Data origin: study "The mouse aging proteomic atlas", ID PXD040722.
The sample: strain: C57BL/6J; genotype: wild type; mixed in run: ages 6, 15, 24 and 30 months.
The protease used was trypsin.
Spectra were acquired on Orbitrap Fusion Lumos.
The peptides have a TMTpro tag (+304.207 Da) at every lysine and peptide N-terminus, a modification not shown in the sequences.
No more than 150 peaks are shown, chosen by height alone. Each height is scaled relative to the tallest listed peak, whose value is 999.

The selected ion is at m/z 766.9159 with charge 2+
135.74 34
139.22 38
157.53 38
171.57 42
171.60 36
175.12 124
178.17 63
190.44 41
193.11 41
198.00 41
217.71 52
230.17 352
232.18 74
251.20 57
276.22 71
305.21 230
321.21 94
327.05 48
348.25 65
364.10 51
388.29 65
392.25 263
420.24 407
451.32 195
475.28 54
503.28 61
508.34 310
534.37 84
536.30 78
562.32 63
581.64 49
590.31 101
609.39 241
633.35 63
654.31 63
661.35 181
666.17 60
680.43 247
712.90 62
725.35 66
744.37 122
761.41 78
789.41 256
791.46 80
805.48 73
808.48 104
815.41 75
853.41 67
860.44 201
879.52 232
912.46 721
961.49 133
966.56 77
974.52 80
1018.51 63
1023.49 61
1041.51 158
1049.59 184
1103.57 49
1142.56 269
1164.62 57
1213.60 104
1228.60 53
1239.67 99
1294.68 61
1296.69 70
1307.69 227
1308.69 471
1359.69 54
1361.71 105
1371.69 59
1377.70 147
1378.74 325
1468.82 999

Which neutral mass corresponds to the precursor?
1531.817 Da = 2 × (m/z − 1.00728).

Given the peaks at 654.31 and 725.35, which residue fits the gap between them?
The match is alanine (A): gap 71.04, residue mass 71.04.

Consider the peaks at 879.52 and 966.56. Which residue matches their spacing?
Gap of 87.04 observed, consistent with residue mass 87.03 for serine (S).

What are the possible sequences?
DM[Oxidation]SAQATGK [0.99]

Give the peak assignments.
y1 (451.32), y2 (508.34), y3 (609.39), y4 (680.43), y5 (808.48), y6 (879.52), y7 (966.56), b1 (420.24), b3 (654.31), b4 (725.35), b5 (853.41), y5-NH3 (791.46), y8-CH4SO (1049.59), b2-CH4SO (503.28), b3-CH4SO (590.31), b4-CH4SO (661.35), b5-CH4SO (789.41), b6-CH4SO (860.44), b7-CH4SO (961.49), b8-CH4SO (1018.51), a1 (392.25), tag ion (305.21)